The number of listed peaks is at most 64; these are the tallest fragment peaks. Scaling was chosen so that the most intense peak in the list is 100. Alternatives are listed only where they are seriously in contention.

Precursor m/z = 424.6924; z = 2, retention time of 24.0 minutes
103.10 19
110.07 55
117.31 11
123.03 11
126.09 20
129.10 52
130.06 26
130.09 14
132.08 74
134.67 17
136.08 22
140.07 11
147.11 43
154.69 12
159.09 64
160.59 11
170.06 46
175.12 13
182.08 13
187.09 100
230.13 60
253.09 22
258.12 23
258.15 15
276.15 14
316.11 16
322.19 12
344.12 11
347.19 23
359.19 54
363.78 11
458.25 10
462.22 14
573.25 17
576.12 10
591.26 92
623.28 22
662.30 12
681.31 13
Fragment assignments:
mz,ion
147.11,y1 +K
276.15,y2 +E
347.19,y3 +A
462.22,y4 +D
591.26,y5 +E
258.12,b2 +AW
129.10,y1-H2O
130.09,y1-NH3
258.15,y2-H2O
573.25,y5-H2O
230.13,a2
316.11,int. EDA
159.09,Imm-W
First choice: AWEDAEK
Estimated probability: 0.90
Also possible: none close
Calculated monoisotopic mass: 847.3712 Da
Precursor error: -1.1 ppm
Intensity explained: 41%
Order taken from the database: A1-W2

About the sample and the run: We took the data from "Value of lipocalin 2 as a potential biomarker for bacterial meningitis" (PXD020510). Sample from Homo sapiens. Recorded for this sample: material: cerebrospinal fluid. enzyme=trypsin. Spectrometer: Q Exactive HF.